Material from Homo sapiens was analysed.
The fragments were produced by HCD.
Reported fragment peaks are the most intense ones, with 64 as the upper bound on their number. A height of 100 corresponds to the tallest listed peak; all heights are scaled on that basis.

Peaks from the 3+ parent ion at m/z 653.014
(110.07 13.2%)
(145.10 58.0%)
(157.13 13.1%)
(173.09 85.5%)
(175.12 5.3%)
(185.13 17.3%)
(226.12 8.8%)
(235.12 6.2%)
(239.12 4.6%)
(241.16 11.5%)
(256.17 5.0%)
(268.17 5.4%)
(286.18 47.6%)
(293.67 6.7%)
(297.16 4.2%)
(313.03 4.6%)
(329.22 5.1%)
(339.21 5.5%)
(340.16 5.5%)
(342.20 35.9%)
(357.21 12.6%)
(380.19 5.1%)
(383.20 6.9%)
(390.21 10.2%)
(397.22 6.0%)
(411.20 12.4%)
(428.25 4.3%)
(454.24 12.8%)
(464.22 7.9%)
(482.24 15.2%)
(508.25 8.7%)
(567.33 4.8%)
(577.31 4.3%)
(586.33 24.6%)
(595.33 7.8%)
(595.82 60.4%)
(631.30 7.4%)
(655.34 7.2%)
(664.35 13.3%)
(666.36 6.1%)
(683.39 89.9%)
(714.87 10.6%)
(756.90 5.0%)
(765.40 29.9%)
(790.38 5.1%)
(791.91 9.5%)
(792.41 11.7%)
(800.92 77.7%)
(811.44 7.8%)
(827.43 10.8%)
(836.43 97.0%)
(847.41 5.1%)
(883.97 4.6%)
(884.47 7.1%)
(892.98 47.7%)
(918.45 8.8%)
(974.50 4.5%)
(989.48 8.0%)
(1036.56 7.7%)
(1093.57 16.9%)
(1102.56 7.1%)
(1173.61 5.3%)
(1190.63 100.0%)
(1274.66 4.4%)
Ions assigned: y1 +R at 175.12, y4 +GAS at 390.21, y6 +PV at 586.33, y6^2 at 293.67, y7 +P at 683.39, y7^2 at 342.20, y8 +Q at 811.44, y10 +PQ at 1036.56, y11 +G at 1093.57, y12 +P at 1190.63, y12^2 at 595.82, y13^2 +H at 664.35, y14^2 +T at 714.87, y15^2 +T at 765.40, y16^2 +A at 800.92, y17^2 +A at 836.43, y18^2 +L at 892.98, b2 +TA at 173.09, b3 +L at 286.18, b4 +A at 357.21, b5 +A at 428.25, b13 at 1274.66, y7-NH3 at 666.36, y8-H2O^2 at 397.22, y12-NH3 at 1173.61, y13-H2O^2 at 655.34, y16-H2O^2 at 791.91, y16-NH3^2 at 792.41, y17-H2O^2 at 827.43, y18-H2O^2 at 883.97, y18-NH3^2 at 884.47, b3-H2O at 268.17, b4-H2O at 339.21, a2 at 145.10, a4 at 329.22, int. AL-CO at 157.13, int. AL at 185.13, int. PQ at 226.12, int. HP at 235.12, int. TH at 239.12, int. ALA at 256.17, int. TTH at 340.16, int. PGPQ at 380.19, int. ATTH at 411.20, int. PGPQQ at 508.25, imm(H) at 110.07
Top candidate: TALAATTHPGPQQPPVGASR 99%
Monoisotopic mass: 1956.0177 Da
Bond coverage: 14 of 19
Source protein: von Willebrand factor C and EGF domain-containing protein (VWCE, Q96DN2)
Residues the ladder does not order: T1-A2, P11-Q12, P15-V16, G17-S19